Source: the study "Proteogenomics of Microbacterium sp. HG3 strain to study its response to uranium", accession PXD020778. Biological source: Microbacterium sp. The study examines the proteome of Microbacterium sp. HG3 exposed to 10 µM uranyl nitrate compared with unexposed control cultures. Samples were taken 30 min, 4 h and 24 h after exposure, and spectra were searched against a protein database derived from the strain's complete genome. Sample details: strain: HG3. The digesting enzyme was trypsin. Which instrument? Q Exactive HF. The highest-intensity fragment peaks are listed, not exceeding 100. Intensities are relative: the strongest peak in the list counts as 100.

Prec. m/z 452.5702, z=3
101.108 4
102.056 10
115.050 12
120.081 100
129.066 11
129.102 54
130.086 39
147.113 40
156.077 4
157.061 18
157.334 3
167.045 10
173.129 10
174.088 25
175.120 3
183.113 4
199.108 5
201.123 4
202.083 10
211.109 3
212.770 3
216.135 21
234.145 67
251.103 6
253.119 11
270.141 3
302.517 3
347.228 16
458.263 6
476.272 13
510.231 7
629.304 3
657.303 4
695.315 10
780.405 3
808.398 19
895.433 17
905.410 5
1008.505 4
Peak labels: {"147.11": "y1 +K", "234.15": "y2 +S", "347.23": "y3 +I", "476.27": "y4 +E", "202.08": "b2 +NS", "129.10": "y1-18", "130.09": "y1-17", "216.14": "y2-18", "458.26": "y4-18", "174.09": "a2", "173.13": "int(SL-28)", "183.11": "int(SL-18)", "201.12": "int(SL)", "101.11": "immonium K", "102.06": "immonium E", "120.08": "immonium F"}
Best match: NSLDRFFEISK
Match confidence: high
PTMs: none
Calculated mass: 1354.6881 Da
Precursor mass error: +0.5 ppm
Cleavages seen: 5 of 10
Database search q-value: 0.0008
Neutral mass: 1354.689 Da